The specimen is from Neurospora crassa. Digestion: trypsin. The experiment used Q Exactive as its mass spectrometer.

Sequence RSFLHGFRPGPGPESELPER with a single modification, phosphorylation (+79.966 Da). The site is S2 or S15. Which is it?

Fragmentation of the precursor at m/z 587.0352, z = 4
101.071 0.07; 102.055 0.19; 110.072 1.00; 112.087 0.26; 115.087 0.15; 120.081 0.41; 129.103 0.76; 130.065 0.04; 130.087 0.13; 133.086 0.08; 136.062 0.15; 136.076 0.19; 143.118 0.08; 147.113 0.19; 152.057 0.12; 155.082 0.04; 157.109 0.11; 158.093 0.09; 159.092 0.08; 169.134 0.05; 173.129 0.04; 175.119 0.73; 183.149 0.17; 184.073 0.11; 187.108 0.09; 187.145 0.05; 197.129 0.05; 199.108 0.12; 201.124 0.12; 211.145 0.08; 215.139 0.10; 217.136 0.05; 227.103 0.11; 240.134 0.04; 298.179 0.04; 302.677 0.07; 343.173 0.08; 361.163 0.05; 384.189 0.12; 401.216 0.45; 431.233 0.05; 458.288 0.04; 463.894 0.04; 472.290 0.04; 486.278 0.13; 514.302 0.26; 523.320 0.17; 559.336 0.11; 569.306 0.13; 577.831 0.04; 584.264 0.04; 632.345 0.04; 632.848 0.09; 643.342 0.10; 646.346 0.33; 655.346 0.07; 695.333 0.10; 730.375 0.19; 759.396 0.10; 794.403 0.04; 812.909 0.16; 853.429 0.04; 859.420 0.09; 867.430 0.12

So it is S2: RS(+79.97)FLHGFRPGPGPESELPER. Ion(s) b12^2 at 695.333, y6 at 730.375 and y15^2 at 812.909: match for S2, no match for S15.

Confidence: very high, 99%
Marked peaks: 102.06 immonium E, 110.07 immonium H, 112.09 immonium R-NH3, 120.08 immonium F, 155.08 internal PG, 157.11 y1-H2O, 158.09 y1-NH3, 175.12 y1, 183.15 internal LP-CO, 199.11 internal PE-CO, 211.15 internal LP, 227.10 internal PE, 361.16 b5^2, 384.19 y3-NH3, 401.22 y3, 463.89 b12^3, 486.28 b4-H3PO4, 514.30 y4, 569.31 b10-H3PO4^2, 584.26 b4, 643.34 y5, 646.35 b12-H3PO4^2, 695.33 b12^2, 730.38 y6, 759.40 b14-H3PO4^2, 812.91 y15^2, 859.42 y7, 867.43 b16-H3PO4^2